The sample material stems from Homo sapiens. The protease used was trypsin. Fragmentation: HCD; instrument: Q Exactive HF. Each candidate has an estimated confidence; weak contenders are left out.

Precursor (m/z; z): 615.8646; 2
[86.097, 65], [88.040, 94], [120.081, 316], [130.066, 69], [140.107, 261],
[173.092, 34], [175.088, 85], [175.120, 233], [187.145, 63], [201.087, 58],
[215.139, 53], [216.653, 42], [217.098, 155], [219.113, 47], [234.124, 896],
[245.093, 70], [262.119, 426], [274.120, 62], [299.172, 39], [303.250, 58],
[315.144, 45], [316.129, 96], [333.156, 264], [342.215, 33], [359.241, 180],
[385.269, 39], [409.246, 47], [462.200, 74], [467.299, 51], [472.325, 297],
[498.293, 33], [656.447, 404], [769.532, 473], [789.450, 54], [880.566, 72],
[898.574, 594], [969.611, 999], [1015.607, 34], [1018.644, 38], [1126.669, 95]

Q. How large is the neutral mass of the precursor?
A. 1229.715 Da, the result of (m/z minus 1.00728) times 2.

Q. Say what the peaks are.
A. 175.120 y1+ +R, 359.241 y2+ +K[Propionyl], 472.325 y3+ +I, 656.447 y4+ +K[Propionyl], 769.532 y5+ +L, 385.269 y5++, 898.574 y6+ +E, 969.611 y7+ +A, 262.119 b2+ +NF, 333.156 b3+ +A, 462.200 b4+ +E, 342.215 y2-NH3+, 880.566 y6-H2O+, 245.093 b2-NH3+, 315.144 b3-H2O+, 316.129 b3-NH3+, 234.124 a2+, 173.092 internal AE-CO, 201.087 internal AE, 219.113 internal FA, 498.293 internal AELK[Propionyl], 86.097 imm L/I, 120.081 imm F

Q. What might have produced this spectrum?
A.
#1 NFAELK[Propionyl]IK[Propionyl]R	0.90

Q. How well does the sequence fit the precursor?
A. theoretical_mz=615.8639; error=+1.2 ppm.

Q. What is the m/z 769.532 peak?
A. The ion y5+ gives the peak at m/z 769.532; it corresponds to the last 5 residues (LKIKR), charge 1+.